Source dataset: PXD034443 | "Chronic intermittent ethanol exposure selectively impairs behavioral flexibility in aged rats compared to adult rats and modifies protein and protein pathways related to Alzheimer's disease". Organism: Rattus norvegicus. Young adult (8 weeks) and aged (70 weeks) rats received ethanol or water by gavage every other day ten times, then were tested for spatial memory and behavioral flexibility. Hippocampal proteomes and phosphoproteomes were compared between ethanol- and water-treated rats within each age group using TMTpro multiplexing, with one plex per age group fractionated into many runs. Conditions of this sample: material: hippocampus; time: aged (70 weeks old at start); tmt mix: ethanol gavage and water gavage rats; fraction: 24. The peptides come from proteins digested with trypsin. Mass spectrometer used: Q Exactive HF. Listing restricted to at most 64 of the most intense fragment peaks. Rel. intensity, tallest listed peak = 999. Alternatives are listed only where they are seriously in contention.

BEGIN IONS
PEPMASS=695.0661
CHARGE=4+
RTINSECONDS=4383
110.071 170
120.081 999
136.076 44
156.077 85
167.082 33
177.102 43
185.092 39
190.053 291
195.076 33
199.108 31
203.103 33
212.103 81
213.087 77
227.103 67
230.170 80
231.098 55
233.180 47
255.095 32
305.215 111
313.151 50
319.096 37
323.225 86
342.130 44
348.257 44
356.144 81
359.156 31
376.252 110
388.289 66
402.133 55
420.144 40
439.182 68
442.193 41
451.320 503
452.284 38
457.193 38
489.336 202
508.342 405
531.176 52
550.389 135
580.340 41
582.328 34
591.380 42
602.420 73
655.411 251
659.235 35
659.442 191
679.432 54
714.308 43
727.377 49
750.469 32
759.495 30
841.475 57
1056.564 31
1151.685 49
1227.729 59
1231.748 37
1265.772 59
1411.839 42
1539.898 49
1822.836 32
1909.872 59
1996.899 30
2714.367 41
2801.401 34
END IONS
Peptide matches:
1. [Acetyl]-M[Oxidation]ETEQPEETFPNTETNGEFGK[TMTpro] (prob. 90%)
Mods: acetylation on the N-terminus, oxidation on M1 and a TMTpro tag on K21
Molecular formula: C112[13C]7H178N26[15N]2O46S
Theoretical neutral mass: 2776.2346 Da
Mass error: +0.2 ppm
Backbone bonds with an ion: 8 of 20
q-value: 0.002
Ions assigned: 451.32 [y1]; 508.34 [y2]; 655.41 [y3]; 841.48 [y5]; 1056.56 [y7]; 190.05 [b1]; 319.10 [b2]; 420.14 [b3]; 356.14 [b3-CH4SO]; 402.13 [b3-H2O]; 531.18 [b4-H2O]; 659.24 [b5-H2O]; 199.11 [int PE-CO]; 203.10 [int ET-CO]; 212.10 [int PN]; 213.09 [int ET-H2O]; 227.10 [int PE]; 231.10 [int ET]; 313.15 [int PNT]; 359.16 [int TEQ]; 442.19 [int PNTE]; 457.19 [int PEET]; 120.08 [immonium F]; 305.22 [intact tag]